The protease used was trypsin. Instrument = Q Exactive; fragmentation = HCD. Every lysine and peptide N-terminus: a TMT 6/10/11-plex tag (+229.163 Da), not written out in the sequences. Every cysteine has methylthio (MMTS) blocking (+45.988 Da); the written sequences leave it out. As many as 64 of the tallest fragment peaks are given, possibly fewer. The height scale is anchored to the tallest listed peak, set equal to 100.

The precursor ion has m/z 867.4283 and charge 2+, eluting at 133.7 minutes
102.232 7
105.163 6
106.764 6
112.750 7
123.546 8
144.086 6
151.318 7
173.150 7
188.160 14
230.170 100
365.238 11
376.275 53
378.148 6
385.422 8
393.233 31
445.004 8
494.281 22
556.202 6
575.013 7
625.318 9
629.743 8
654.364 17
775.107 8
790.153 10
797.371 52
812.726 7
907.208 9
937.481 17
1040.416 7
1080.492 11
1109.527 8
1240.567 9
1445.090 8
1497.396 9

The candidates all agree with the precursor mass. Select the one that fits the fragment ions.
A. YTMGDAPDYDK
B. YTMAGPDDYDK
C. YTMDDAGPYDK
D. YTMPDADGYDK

Select A (YTMGDAPDYDK). Matching the b and y ions to the spectrum gives 10 for A, 8 for B, 8 for C and 8 for D.

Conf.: near certain
Ions assigned: 230.170 (tag ion), 365.238 (a_1), 376.275 (y_1), 393.233 (b_1), 494.281 (b_2), 625.318 (b_3), 654.364 (y_3), 797.371 (b_5), 937.481 (y_6), 1080.492 (b_8), 1109.527 (y_8), 1240.567 (y_9)